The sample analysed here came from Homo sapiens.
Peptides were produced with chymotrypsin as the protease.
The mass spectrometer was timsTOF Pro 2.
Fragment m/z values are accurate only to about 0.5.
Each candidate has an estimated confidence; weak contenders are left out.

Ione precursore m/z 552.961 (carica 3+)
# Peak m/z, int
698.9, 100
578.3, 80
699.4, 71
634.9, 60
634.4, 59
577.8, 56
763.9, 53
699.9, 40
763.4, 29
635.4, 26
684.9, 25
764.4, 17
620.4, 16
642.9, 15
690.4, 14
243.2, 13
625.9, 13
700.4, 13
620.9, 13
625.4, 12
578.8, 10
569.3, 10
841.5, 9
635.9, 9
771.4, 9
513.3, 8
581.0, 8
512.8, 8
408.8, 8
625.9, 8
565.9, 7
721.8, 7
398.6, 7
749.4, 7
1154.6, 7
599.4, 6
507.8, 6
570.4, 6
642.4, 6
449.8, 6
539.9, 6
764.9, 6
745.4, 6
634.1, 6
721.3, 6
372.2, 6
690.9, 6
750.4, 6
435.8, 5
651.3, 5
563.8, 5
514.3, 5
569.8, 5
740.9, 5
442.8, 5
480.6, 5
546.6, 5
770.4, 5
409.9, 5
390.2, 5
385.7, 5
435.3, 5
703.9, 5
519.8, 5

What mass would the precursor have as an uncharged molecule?
(m/z − 1.00728) × 3 = 1655.861 Da.

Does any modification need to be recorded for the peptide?
No reportable modification.

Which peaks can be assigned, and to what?
390.2: y3 +EEL
745.4: y6 +LEL
770.4: b6
841.5: b7 +A
1154.6: b10 +ALE
577.8: b10 2+
634.4: b11 2+ +L
698.9: b12 2+ +E
763.4: b13 2+ +E
243.2: y2-H2O
372.2: y3-H2O
625.4: b11-H2O 2+
513.3: b4 or b9 2+

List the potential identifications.
KQKQQEAALELEEL (prob. 99%)